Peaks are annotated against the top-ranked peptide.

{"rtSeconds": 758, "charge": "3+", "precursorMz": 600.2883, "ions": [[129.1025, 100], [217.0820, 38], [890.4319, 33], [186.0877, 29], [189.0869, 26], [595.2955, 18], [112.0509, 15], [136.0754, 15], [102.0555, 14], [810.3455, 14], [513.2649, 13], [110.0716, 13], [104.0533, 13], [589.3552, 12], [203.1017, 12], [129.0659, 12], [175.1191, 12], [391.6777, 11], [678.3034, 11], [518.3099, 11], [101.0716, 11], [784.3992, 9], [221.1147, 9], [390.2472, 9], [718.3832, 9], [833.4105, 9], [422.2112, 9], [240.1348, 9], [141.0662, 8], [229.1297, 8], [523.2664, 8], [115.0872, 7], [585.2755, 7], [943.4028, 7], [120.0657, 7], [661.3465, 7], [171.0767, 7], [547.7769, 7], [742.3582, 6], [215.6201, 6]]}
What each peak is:
Imm-Q: 101.0716
Imm-E: 102.0555
Imm-M: 104.0533
Imm-Y: 136.0754
y1: 175.1191
y3: 390.2472
y4: 518.3099
y6: 718.3832
b7: 810.3455
y7: 833.4105
y8: 890.4319
Likeliest peptide: MGQKDSYVGDEAQSKR
How sure: probable, 90%
Elemental formula: C73H119N23O28S
Calculated mass: 1797.8316 Da
Error: +6.4 ppm
Neutral mass: 1797.843 Da
Residues the ladder does not order: M1-Y7, E11-A12, S14-K15

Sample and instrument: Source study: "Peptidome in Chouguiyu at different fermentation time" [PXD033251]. The sample analysed here came from Siniperca chuatsi. Sample conditions: material: fermented fish (Chouguiyu); treatment: spontaneous fermentation; time: 8 days fermentation; extract: peptide extract (0.01 M HCl, ethanol deproteinised). No protease digestion was performed before the peptides were measured. Acquired on Q Exactive HF with HCD.